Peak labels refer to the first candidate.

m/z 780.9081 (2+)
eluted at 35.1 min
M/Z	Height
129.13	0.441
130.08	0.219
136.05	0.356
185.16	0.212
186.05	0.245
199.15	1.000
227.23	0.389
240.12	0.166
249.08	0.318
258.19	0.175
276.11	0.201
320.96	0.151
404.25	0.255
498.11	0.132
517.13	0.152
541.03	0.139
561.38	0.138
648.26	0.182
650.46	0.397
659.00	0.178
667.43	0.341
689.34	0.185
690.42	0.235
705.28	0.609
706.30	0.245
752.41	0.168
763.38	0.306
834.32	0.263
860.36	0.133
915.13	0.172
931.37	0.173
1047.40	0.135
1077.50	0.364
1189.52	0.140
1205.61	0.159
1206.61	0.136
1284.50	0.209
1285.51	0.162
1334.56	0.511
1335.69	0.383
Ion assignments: 276.11 [y2 +EK], 404.25 [y3 +K], 648.26 [y5 +MI], 834.32 [y6 +W], 1077.50 [y8 +NE], 1205.61 [y9 +Q], 1334.56 [y10 +E], 227.23 [b2 +II], 129.13 [y1-H2O], 258.19 [y2-H2O], 659.00 [y10-H2O^2], 199.15 [a2], 1206.61 [y9 13C], 1335.69 [y10 13C]
Putative peptide: IIEQNEWMIKEK
Estimated confidence: very high, 99%
Mods: none; Elemental formula: C70H113N17O21S; Monoisotopic mass: 1559.8018 Da; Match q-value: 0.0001; Neutral mass: 1559.802 Da; Residues the ladder does not order: N5-E6, M8-I9, E11-K12

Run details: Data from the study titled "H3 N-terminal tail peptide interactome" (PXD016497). The analysed material came from Xenopus laevis. The sample: material: egg extract; extract: biotinylated H3.3 N-terminal tail peptide pull-down, streptavidin beads. The peptides come from proteins digested with trypsin. Instrument: Orbitrap Fusion; fragmentation: HCD. The fragment scans are low resolution (about ±0.5 m/z).